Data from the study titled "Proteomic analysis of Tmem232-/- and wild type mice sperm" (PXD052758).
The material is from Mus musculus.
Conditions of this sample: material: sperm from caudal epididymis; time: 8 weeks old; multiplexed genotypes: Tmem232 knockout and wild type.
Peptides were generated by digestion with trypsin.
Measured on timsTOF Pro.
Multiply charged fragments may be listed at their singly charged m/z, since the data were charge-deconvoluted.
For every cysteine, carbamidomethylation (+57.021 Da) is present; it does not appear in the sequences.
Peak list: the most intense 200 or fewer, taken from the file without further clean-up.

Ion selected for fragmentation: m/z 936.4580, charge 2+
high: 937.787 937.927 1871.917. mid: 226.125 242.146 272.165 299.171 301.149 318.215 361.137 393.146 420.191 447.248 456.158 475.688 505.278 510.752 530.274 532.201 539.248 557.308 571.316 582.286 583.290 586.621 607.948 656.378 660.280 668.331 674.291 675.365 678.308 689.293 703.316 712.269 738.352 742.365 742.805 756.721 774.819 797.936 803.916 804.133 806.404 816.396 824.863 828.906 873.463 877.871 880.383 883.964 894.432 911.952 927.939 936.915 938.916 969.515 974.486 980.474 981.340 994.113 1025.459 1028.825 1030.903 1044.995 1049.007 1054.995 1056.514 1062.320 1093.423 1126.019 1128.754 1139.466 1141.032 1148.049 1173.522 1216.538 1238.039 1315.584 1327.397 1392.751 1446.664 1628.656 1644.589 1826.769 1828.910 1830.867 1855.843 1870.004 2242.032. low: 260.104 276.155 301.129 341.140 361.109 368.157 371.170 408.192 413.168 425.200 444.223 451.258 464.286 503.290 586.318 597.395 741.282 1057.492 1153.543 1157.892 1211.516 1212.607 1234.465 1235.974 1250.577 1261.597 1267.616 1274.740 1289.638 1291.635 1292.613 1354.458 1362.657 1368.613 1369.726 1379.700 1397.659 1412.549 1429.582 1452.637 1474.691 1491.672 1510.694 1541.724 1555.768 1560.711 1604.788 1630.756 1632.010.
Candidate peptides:
1. IQLAMVCYSPDFEK[+43.0058]K - 0.80
2. IQLAMVCYSPDFEKK[+43.0058] - 0.10
From protein: Glutathione S-transferase Mu 2 (Gstm2, P15626)
Residues: 109-123
Protein's organism: Mus musculus
Measured neutral mass: 1870.901 Da
Labelled peaks (first sequence): b5 at 557.308; prec-NH3²⁺ at 927.939; y6 at 806.404; y8 at 1056.514; b6 at 656.378; y9 at 1216.538; y10 at 1315.584; y2 at 318.215; y11 at 1446.664; b7 at 816.396; b2 at 242.146; y3 at 447.248; y11-NH3 at 1429.582; y13 at 1630.756